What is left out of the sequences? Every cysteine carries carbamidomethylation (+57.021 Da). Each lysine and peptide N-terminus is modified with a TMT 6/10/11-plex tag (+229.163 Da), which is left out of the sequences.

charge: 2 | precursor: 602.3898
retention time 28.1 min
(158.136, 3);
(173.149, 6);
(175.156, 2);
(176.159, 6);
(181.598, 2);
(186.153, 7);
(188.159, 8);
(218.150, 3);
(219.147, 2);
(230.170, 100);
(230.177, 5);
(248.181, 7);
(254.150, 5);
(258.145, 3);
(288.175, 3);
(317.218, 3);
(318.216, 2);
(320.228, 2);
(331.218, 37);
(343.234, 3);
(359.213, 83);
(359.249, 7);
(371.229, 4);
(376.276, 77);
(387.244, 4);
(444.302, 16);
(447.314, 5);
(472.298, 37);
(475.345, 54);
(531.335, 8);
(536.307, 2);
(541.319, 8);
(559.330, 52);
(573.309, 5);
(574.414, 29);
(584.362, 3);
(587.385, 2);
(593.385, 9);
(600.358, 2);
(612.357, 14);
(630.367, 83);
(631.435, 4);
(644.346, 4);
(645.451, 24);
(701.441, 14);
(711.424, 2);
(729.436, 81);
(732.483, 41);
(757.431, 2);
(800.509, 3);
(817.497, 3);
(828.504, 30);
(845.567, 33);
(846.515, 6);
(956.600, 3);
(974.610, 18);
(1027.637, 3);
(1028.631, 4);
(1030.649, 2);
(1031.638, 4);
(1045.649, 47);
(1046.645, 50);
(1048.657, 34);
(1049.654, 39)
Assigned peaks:
- tag ion, 230.170
- b_4, 630.367
- b_1, 359.213
- b_5, 729.436
- y_1, 376.276
- y_2, 475.345
- b_3, 559.330
- y_5, 732.483
- b_2, 472.298
- a_1, 331.218
- y_6, 845.567
- b_6, 828.504
- y_3, 574.414
- y_4, 645.451
- a_2, 444.302
- b_4-H2O, 612.357
- a_5, 701.441
- prec-H2O^2+, 593.385
- a_3, 531.335
- b_3-H2O, 541.319
- y_1-NH3, 359.249
- int LSAV, 371.229
- a_6, 800.509
- int SAV, 258.145
- b_5-H2O, 711.424
Suggested sequence: ELSAVVK - confident
Mods: only the fixed ones
Formula: C49[13C]8H100N10[15N]2O15
Theoretical neutral mass: 1202.7640 Da
Precursor mass error: +0.9 ppm
Share of listed intensity explained: 73%
Backbone bonds with an ion: 6 of 6
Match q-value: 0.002
Protein: Protein SGT1 homolog (Sugt1, B0BN85)
Position in protein: 176-182
Protein's organism: Rattus norvegicus
Stretches of unproven order: none

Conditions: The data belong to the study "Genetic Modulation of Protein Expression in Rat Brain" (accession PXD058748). Taxon: Rattus norvegicus. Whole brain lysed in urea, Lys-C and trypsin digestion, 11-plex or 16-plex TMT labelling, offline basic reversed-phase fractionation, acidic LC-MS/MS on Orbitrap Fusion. The sample: material: whole brain. Proteins were cut into peptides with trypsin. Spectra were acquired by HCD fragmentation; the instrument was Orbitrap Fusion.